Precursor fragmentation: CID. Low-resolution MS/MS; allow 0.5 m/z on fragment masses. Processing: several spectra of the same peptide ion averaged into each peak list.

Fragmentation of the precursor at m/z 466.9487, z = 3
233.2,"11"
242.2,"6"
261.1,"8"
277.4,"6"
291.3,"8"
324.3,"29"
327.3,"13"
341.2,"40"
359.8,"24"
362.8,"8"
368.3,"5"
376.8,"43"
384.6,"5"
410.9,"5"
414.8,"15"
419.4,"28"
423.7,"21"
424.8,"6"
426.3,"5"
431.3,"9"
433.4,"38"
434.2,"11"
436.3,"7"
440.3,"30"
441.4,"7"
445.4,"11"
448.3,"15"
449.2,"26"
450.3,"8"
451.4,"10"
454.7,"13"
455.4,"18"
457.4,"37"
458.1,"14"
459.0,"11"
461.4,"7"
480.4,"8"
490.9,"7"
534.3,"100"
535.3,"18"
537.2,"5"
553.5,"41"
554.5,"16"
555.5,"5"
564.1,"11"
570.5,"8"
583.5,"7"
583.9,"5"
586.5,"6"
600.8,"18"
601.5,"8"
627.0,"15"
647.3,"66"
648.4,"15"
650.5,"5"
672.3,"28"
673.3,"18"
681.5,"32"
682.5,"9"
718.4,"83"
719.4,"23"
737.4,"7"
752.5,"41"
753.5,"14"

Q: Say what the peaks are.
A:
277.4	b5^2
291.3	y3
324.3	y6^2
327.3	b3
341.2	b6^2
359.8	y7^2
376.8	b7^2
419.4	y4
423.7	y8^2
433.4	b8^2
440.3	b4
441.4	b4 isotope
480.4	y9^2
490.9	b9^2
534.3	y5
535.3	y5 isotope
553.5	b5
554.5	b5 isotope
583.5	b11^2
586.5	y11^2
627.0	b12^2 or y12-H2O^2
647.3	y6
648.4	y6 isotope
681.5	b6
682.5	b6 isotope
718.4	y7
719.4	y7 isotope
752.5	b7
753.5	b7 isotope

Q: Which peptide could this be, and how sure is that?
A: KVVILQAIDQGSK 0.99